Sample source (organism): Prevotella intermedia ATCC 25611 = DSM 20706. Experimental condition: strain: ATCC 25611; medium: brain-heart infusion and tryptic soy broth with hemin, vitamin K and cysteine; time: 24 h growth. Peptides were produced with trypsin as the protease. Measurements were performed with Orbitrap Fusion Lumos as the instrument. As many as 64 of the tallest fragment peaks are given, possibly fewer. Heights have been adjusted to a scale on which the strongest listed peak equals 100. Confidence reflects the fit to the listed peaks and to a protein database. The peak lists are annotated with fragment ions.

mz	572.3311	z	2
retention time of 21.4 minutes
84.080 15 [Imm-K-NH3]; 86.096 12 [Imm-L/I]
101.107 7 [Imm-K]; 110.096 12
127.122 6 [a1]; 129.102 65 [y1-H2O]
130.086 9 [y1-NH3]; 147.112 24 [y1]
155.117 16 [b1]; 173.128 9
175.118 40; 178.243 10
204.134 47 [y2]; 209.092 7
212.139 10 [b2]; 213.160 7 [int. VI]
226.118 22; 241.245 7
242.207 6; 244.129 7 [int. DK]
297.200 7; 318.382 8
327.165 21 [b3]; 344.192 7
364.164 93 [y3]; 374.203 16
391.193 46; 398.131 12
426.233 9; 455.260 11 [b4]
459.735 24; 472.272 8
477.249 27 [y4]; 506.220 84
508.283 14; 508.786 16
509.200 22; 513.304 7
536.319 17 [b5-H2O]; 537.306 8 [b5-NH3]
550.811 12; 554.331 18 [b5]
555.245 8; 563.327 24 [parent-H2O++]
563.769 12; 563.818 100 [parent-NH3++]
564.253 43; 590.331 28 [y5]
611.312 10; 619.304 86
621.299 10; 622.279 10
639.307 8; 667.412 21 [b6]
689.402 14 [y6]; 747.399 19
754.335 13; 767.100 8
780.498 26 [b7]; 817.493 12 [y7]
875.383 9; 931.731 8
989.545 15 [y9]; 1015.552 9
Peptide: [Delta:H(2)C(2)]-KGDKVIIC[Carbamidomethyl]GK
Probability: 85%
Monoisotopic mass: 1142.6482 Da; Bonds covered: 9 of 9; Stretches of unproven order: none